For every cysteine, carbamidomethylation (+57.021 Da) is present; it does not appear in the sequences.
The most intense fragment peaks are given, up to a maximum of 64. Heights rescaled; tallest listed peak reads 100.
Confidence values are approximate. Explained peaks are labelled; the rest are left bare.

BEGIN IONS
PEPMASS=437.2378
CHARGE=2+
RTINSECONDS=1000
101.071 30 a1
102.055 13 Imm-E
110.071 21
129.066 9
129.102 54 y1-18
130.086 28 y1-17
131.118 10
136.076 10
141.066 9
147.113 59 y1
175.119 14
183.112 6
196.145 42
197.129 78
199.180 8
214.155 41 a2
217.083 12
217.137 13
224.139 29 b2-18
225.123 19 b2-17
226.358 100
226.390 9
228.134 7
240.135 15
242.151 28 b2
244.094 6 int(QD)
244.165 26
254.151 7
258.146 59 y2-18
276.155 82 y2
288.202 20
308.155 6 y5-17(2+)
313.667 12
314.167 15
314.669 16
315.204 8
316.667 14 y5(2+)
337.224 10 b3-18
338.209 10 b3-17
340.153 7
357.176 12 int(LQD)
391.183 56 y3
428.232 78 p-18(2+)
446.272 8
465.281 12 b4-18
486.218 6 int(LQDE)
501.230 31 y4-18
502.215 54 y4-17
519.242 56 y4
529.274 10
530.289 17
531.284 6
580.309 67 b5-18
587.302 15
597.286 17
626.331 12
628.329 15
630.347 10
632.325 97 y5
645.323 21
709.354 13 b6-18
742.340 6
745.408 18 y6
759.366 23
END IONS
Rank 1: QLLQDEK
Match confidence: very high
Other possibilities: none found
Modifications: none | Calculated mass: 872.4603 Da | Explained intensity: 61% | Cleavages seen: 6 of 6 | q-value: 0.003 | Protein's organism: Homo sapiens | Observed mass: 872.461 Da | Stretches of unproven order: none

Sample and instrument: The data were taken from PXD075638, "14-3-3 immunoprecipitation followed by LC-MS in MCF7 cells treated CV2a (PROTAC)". Biological source: Homo sapiens. Sample details: strain: MCF7; material: cells; extract: pan-14-3-3 immunoprecipitation. The sample was digested using trypsin. Spectra were recorded on Orbitrap Exploris 480 using HCD fragmentation.